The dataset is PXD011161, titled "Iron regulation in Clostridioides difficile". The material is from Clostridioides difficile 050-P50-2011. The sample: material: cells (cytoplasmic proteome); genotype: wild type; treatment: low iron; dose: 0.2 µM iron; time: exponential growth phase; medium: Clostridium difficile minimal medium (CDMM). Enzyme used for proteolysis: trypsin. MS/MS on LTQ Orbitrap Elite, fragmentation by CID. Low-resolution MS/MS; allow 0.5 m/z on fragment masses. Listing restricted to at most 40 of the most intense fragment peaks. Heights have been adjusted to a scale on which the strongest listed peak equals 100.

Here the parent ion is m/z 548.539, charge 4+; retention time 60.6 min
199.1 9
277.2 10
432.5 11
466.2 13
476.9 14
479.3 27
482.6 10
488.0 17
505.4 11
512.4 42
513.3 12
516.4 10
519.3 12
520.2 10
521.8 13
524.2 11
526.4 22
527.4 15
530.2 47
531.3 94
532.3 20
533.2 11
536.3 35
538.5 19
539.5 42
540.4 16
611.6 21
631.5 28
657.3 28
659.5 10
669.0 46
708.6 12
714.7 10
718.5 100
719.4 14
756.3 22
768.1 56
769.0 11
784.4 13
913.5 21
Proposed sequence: KVDNSLVVDEEVIEQYRR, strong, 90%
Modifications: none
Formula: C94H155N27O33
Intensity explained: 35%
Bonds covered: 4 of 17
Protein's organism: Clostridioides difficile
Neutral mass: 2190.127 Da
Order not fixed by the main ion series: K1-L6, E10-R18
Peak labels:
199.1 9 unassigned
277.2 10 unassigned
432.5 11 unassigned
466.2 13 unassigned
476.9 14 b9-H2O++
479.3 27 unassigned
482.6 10 unassigned
488.0 17 unassigned
505.4 11 unassigned
512.4 42 y12+++
513.3 12 unassigned
516.4 10 unassigned
519.3 12 unassigned
520.2 10 unassigned
521.8 13 unassigned
524.2 11 unassigned
526.4 22 unassigned
527.4 15 unassigned
530.2 47 unassigned
531.3 94 unassigned
532.3 20 unassigned
533.2 11 unassigned
536.3 35 unassigned
538.5 19 unassigned
539.5 42 unassigned
540.4 16 unassigned
611.6 21 y9++
631.5 28 unassigned
657.3 28 b6
659.5 10 unassigned
669.0 46 y10++
708.6 12 unassigned
714.7 10 unassigned
718.5 100 y11++
719.4 14 unassigned
756.3 22 b7
768.1 56 y12++
769.0 11 unassigned
784.4 13 unassigned
913.5 21 unassigned